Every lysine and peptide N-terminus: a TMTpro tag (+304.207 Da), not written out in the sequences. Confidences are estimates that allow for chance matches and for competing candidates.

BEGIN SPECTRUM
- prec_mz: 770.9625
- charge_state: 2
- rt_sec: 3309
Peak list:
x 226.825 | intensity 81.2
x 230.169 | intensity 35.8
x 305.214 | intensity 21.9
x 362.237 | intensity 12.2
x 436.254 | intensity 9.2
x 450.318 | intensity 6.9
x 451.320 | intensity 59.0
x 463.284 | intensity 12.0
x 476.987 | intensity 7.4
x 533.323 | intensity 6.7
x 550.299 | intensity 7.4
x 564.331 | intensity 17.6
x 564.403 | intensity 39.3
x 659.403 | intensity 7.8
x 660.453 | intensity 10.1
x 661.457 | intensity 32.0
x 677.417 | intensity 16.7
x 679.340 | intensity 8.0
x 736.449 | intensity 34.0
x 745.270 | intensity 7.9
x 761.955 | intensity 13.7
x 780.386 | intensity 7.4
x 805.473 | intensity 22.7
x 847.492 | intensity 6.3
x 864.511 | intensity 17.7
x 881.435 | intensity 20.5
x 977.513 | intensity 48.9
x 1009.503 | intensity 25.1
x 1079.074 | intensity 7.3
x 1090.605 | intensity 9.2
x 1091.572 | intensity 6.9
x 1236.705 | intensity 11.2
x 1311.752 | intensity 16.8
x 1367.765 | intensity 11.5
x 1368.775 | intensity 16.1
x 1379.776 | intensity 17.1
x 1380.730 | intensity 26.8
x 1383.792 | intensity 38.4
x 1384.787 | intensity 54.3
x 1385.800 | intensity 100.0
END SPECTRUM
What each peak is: {"y1 +K": 451.320, "y2 +L": 564.403, "y4 +GD": 736.449, "y5 +Q": 864.511, "b1 +G": 362.237, "b2 +T": 463.284, "b3 +T": 564.331, "b4 +L": 677.417, "b5 +Q": 805.473, "b7 +GD": 977.513, "b8 +L": 1090.605, "b4-H2O": 659.403, "prec-H2O^2+": 761.955, "tag ion": 305.214}
Match: GTTLQGDLK (confidence 99%)
PTMs: only the fixed ones | Bonds covered: 7 of 8 | Precursor neutral mass: 1539.910 Da | Order not fixed by the main ion series: G6-D7
Probably co-isolated: MNETTPLK, charge 2, m/z 771.44; its peaks: b2 550.299, y3 661.457, b3 679.340, b4 780.386, b5 881.435, b7 1091.572

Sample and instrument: Enzyme used for proteolysis: trypsin. Instrument: Orbitrap Fusion Lumos.